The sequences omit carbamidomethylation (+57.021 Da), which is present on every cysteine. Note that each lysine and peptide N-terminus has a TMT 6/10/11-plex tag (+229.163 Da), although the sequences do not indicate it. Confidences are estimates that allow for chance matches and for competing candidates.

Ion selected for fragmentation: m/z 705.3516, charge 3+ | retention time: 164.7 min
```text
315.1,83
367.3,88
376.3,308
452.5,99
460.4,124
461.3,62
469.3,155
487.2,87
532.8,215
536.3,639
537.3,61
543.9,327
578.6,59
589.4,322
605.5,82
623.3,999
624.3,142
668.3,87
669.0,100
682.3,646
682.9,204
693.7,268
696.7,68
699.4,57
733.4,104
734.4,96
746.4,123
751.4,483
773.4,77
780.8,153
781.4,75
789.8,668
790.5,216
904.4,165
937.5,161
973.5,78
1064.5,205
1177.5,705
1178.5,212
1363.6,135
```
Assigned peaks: 376.3 y1 +K, 536.3 y2 +C, 623.3 y3 +S, 751.4 y4 +Q, 937.5 y5 +W, 469.3 y5++, 773.4 b5, 904.4 b6 +M, 1064.5 b7 +C, 532.8 b7++, 1177.5 b8 +L, 589.4 b8++, 1363.6 b9 +W, 682.3 b9++, 746.4 b10++ +Q, 789.8 b11++ +S, 733.4 y4-H2O, 780.8 b11-H2O++, 699.4 precursor-H2O+++, 537.3 y2 isotope, 624.3 y3 isotope, 1178.5 b8 isotope
Best candidate: PGQNFMCLWQSCK
Assignment confidence: almost certain, 99%
Not ruled out: none
Molecular formula: C87[13C]8H146N22[15N]2O24S3; Precursor mass error: +0.8 ppm; Bond coverage: 8 of 12

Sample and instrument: The biological material was derived from Homo sapiens. The sample was digested using trypsin. The spectra come from Orbitrap Fusion Lumos, and fragmentation was by CID. Fragments were measured at unit resolution, so match them within 0.5 m/z.